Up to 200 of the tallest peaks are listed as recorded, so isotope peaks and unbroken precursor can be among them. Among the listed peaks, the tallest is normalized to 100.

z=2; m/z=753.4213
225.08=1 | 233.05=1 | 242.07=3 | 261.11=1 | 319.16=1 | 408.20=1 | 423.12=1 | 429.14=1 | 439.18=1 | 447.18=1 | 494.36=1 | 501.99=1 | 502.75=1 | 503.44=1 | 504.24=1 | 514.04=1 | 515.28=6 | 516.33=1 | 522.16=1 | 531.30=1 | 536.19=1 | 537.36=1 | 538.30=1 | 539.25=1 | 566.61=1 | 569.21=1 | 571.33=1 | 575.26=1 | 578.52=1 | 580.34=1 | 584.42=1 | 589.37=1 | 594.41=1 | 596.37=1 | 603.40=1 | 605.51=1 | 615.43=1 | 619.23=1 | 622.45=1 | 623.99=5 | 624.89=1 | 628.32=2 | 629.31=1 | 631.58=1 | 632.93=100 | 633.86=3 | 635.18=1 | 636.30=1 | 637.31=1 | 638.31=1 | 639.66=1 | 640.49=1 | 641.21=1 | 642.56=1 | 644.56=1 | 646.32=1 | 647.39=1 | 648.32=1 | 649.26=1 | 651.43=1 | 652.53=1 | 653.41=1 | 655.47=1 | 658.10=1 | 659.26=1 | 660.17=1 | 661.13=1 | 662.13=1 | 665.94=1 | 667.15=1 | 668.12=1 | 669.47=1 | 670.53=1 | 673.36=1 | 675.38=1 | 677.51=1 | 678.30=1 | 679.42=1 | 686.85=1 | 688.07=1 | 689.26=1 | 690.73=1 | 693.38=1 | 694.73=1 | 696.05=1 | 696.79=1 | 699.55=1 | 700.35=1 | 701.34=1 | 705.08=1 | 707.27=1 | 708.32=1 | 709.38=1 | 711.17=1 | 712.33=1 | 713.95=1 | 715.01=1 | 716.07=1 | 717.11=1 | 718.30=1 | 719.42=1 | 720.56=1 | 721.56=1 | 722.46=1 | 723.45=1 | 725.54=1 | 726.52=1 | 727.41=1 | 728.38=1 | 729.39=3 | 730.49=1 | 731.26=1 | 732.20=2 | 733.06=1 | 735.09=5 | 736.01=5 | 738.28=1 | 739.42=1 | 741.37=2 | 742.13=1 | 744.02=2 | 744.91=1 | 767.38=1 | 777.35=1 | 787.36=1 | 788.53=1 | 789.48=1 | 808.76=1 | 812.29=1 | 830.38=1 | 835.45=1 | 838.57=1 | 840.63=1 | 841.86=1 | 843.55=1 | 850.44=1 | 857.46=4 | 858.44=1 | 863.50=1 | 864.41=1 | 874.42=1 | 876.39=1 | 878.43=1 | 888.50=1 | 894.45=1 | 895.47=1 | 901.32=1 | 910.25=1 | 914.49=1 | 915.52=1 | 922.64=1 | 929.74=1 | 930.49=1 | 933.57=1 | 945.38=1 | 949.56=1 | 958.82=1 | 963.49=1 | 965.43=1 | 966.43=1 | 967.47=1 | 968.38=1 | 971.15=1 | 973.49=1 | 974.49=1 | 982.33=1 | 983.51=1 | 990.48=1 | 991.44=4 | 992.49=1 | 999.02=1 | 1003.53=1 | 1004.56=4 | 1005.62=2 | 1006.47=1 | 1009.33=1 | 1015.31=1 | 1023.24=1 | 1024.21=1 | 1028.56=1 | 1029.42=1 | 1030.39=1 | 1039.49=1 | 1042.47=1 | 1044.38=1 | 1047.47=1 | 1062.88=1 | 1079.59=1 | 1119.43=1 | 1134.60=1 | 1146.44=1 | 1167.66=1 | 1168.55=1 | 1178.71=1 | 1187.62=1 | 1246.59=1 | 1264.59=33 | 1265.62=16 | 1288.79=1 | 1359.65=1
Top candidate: LQPYFQTLPVTAK, very high
Modified residues: none | Formula: C72H112N16O19 | Error: -0.6 ppm | Share of listed intensity explained: 60% | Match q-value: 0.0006 | Neutral mass: 1504.828 Da
Peak assignments: 632.93: y11(2+), 1264.59: y11, 1265.62: y11+i, 515.28: y5, 623.99: y11-H2O(2+), 1004.56: y9, 991.44: b8, 857.46: y8, 729.39: y7, 242.07: b2, 1005.62: y9+i, 992.49: b8+i, 730.49: y7+i, 858.44: y8+i, 516.33: y5+i

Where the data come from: Digestion of the proteins employed trypsin. The spectra come from LTQ Orbitrap Velos, and fragmentation was by CID. Fragments were measured at unit resolution, so match them within 0.5 m/z.